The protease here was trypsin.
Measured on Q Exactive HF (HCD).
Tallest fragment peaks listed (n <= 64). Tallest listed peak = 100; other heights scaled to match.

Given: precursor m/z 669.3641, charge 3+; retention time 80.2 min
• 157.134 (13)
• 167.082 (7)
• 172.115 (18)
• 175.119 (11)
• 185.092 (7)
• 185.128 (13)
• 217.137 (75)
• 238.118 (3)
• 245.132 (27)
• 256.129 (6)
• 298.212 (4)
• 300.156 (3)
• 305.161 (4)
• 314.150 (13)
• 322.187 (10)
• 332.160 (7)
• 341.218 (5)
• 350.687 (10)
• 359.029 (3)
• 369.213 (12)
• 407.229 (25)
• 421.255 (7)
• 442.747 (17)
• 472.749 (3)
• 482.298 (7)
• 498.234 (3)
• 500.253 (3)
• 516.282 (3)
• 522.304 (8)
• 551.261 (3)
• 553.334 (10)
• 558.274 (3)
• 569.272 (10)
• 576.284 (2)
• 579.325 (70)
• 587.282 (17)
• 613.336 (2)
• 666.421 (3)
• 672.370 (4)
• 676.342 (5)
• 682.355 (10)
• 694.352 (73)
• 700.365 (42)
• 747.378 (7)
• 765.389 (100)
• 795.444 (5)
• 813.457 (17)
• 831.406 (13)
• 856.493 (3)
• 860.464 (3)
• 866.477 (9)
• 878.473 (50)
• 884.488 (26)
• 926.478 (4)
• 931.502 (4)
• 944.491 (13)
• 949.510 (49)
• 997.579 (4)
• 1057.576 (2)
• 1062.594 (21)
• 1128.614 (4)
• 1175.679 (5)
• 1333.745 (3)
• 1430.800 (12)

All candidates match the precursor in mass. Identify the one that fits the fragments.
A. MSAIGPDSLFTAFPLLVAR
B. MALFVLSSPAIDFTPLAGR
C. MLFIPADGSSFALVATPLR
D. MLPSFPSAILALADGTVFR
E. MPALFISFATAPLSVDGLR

Answer: D

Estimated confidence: 98%
Fragment ions:
157.134	internal AI-CO
167.082	internal PS-H2O
175.119	y1
185.092	internal PS
185.128	internal AI
217.137	a2
238.118	internal PSA-H2O
245.132	b2
256.129	internal PSA
298.212	internal AIL
300.156	internal LAD
305.161	y2-NH3
314.150	internal PSF-H2O
322.187	y2
332.160	internal PSF
369.213	internal PSAI
421.255	y3
482.298	internal PSAIL
522.304	y4
553.334	internal PSAILA
558.274	b5-H2O
576.284	b5
579.325	y5
587.282	internal PSFPSA
676.342	y6-H2O
694.352	y6
747.378	y7-H2O
765.389	y7
831.406	b8
860.464	y8-H2O
878.473	y8
926.478	b9-H2O
931.502	y9-H2O
944.491	b9
949.510	y9
1057.576	b10
1062.594	y10
1128.614	b11
1175.679	y11
1333.745	y13
1430.800	y14